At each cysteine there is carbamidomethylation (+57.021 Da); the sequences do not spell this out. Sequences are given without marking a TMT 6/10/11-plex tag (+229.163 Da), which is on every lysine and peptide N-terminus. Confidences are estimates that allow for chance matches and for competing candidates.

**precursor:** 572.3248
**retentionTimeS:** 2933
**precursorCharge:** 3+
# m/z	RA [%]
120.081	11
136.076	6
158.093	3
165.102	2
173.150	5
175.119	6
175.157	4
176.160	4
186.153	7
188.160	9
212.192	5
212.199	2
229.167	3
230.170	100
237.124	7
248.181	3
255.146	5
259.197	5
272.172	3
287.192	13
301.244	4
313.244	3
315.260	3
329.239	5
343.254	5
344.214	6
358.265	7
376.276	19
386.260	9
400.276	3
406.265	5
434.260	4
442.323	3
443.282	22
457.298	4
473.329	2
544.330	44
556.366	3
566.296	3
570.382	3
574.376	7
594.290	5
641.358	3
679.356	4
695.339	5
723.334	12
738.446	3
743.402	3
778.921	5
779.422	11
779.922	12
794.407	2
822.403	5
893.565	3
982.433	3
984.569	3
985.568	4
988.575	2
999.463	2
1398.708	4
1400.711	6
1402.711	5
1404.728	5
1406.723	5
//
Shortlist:
- GFCEVCKK, 99%
Chemical formula: C67[13C]12H130N15[15N]3O19S2; Share of listed intensity explained: 43%; Cleavages seen: 7 of 7; Termini: one end was not made by the enzyme; Residues the ladder does not order: none
Annotated peaks: imm(F) at 120.081; whole tag at 230.170; a1 at 259.197; b1 at 287.192; y1-H2O at 358.265; y1 at 376.276; a2 at 406.265; b2 at 434.260; a3 at 566.296; b3 at 594.290; y6²⁺ at 641.358; a4 at 695.339; b4 at 723.334; a5 at 794.407; b5 at 822.403; y3 at 893.565; b6 at 982.433

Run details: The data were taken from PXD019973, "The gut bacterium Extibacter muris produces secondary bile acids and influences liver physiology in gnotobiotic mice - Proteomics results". The sample is from Mus musculus. Sample conditions: material: liver. Proteolysis was carried out with trypsin. Instrument: Q Exactive HF.